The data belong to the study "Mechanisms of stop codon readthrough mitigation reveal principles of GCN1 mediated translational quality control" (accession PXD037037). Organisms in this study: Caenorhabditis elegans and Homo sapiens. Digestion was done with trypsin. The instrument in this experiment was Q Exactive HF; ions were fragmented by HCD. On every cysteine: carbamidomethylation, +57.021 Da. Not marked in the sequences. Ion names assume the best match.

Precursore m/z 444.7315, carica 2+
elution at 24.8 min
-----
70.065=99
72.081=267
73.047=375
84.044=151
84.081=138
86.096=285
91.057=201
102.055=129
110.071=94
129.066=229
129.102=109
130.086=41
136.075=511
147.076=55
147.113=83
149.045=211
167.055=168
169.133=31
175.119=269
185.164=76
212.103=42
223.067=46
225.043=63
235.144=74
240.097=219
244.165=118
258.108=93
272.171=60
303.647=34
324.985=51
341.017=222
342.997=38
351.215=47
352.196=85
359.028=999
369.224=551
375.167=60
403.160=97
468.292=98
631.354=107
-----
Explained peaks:
- y1 +R, 175.119
- y2 +P, 272.171
- y3 +P, 369.224
- y4 +V, 468.292
- y5 +Y, 631.354
- b2 +EQ, 258.108
- y3-H2O, 351.215
- y3-NH3, 352.196
- b2-H2O, 240.097
- b3-H2O, 403.160
- a1, 102.055
- P immonium, 70.065
- V immonium, 72.081
- E-H2O immonium, 84.044
- Y immonium, 136.075
Best match: EQYVPPR 0.99
Mods: none
Molecular formula: C40H61N11O12
Monoisotopic mass: 887.4501 Da
Precursor error: -1.9 ppm
Explained intensity: 42%
Bond coverage: 5 of 6
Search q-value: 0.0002
Order not fixed by the main ion series: E1-Q2